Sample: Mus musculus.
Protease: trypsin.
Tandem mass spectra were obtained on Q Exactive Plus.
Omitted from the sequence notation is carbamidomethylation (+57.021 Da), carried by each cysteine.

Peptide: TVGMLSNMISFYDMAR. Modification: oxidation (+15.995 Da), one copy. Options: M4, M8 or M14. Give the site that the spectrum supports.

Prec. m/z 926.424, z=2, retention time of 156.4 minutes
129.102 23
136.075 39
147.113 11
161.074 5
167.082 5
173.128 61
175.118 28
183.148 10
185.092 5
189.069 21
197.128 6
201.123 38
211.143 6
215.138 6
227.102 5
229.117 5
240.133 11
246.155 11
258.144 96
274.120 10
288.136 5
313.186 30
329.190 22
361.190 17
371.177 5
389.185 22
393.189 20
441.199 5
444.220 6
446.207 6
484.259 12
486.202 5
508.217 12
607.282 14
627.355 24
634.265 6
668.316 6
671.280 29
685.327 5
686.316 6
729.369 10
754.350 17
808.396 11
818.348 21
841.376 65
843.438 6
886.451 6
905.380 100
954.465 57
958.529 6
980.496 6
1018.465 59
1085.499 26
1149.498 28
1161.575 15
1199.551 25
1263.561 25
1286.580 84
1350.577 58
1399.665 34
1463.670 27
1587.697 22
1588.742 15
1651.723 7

y5 at 671.280, y7 at 905.380 and y8 at 1018.465 can be matched with the modification on M14, but not with it on M8. The assignment to M14 agrees with y7 at 905.380, y8 at 1018.465 and y11 at 1350.577, while the assignment to M4 does not. It is on M14, making the peptide TVGMLSNMISFYDM(ox)AR.

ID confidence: almost certain
Fragment matches: Y immonium (136.075) | int GM-CO (161.074) | a2 (173.128) | y1 (175.118) | int GM (189.069) | b2 (201.123) | b3-H2O (240.133) | y2 (246.155) | b3 (258.144) | int VGM (288.136) | y3-CH4SO (329.190) | a4 (361.190) | b4-H2O (371.177) | b4 (389.185) | y3 (393.189) | y4-CH4SO (444.220) | int MLSN (446.207) | b5-H2O (484.259) | y4 (508.217) | y5-CH4SO (607.282) | y5 (671.280) | b7-H2O (685.327) | b7-NH3 (686.316) | y6-CH4SO (754.350) | y6 (818.348) | y7-CH4SO (841.376) | y7 (905.380) | y8-CH4SO (954.465) | y8 (1018.465) | y9-CH4SO (1085.499) | y9 (1149.498) | y10-CH4SO (1199.551) | y11-CH4SO (1286.580) | y11 (1350.577) | y12-CH4SO (1399.665) | y12 (1463.670) | y14 (1651.723)